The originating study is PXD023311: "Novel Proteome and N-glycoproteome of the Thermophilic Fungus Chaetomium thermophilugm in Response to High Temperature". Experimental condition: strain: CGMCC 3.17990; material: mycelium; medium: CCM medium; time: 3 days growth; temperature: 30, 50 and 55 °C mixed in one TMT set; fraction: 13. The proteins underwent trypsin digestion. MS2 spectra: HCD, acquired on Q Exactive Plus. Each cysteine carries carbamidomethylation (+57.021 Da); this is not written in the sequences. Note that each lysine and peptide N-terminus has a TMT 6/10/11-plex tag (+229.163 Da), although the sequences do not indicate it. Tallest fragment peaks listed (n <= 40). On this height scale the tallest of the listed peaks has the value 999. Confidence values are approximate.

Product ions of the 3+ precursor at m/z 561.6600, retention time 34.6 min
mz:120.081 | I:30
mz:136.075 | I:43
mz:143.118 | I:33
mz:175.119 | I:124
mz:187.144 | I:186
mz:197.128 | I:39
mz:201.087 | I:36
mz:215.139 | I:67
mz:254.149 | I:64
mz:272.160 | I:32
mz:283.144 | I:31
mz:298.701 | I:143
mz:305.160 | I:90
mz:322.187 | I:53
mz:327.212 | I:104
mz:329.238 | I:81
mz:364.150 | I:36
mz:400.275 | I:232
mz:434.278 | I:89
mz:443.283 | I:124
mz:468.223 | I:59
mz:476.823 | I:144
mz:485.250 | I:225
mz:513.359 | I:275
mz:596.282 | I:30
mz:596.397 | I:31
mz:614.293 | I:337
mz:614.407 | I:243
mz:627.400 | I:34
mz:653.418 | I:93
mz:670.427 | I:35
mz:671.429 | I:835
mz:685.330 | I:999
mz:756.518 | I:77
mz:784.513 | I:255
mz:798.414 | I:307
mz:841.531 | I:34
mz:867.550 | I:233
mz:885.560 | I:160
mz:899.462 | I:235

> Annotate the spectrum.
* 685.330 = y5
* 671.429 = b5
* 614.293 = y4
* 798.414 = y6
* 513.359 = b3
* 784.513 = b6
* 614.407 = b4
* 899.462 = y7
* 867.550 = b7-H2O
* 400.275 = b2
* 485.250 = y3
* 187.144 = LT-CO internal
* 885.560 = b7
* 175.119 = y1
* 653.418 = b5-H2O
* 305.160 = y2-NH3
* 329.238 = b1
* 756.518 = a6
* 215.139 = LT internal
* 254.149 = LTG-H2O internal
* 468.223 = y3-NH3
* 322.187 = y2
* 136.075 = Imm-Y
* 197.128 = LT-H2O internal
* 364.150 = AEY internal
* 201.087 = AE internal
* 272.160 = LTG internal
* 596.397 = b4-H2O
* 120.081 = Imm-F
* 596.282 = y4-H2O

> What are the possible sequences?
- VALTGLTIAEYFR | 99%